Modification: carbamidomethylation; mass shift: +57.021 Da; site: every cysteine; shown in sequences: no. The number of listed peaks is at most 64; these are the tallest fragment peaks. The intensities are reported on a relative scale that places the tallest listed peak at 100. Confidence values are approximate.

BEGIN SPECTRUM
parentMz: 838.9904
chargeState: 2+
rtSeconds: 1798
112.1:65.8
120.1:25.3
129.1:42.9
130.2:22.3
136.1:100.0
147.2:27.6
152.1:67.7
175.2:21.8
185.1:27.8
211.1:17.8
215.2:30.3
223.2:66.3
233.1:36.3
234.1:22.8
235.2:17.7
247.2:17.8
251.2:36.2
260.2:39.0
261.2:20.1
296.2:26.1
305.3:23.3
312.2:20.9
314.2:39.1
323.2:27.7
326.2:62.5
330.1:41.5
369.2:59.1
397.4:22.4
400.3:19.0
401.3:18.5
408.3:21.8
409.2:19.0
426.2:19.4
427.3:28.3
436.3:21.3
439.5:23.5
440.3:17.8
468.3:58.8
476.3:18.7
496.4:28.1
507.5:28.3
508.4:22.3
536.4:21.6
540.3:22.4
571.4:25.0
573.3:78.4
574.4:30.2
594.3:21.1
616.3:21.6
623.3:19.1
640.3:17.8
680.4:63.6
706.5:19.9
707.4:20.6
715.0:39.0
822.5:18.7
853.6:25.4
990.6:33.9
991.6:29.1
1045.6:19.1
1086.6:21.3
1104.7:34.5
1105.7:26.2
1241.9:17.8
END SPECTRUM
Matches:
1. KGHIAGSINLLPSEIK (prob. 99%)
Elemental formula: C75H129N21O22
Calculated monoisotopic mass: 1675.9621 Da
Error: +2.5 ppm
Intensity explained: 23%
Backbone bonds with an ion: 7 of 15
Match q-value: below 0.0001
Protein match: Uncharacterized protein YibN (yibN, P0AG29)
Observed mass: 1675.966 Da
Order not shown by the fragments: K1-H3, A5-L10, S13-E14
What each peak is: 573.3 is y5, 129.1 is y1-H2O, 260.2 is y2, 1104.7 is b11, 574.4 is y5+i, 496.4 is b10^2, 323.2 is b3, 147.2 is y1, 1105.7 is b11+i, 408.3 is a4, 536.4 is a6, 436.3 is b4, 1086.6 is b11-H2O, 623.3 is a7, 476.3 is y4

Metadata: Species of origin: Escherichia coli. Overnight Mueller-Hinton II broth cultures pelleted; lysis in deoxycholate buffer with heat and sonication, reduction, alkylation, acetone precipitation, trypsin digestion; nano-LC C18 90-min gradient, Orbitrap Fusion Lumos DDA, HCD with ion trap MS/MS. Sample conditions: material: cell pellet; medium: Mueller-Hinton II broth; time: overnight culture. Protease for the digest: trypsin. How were the spectra acquired? On Orbitrap Fusion Lumos, using HCD. Expect fragment mass errors of up to 0.5 m/z.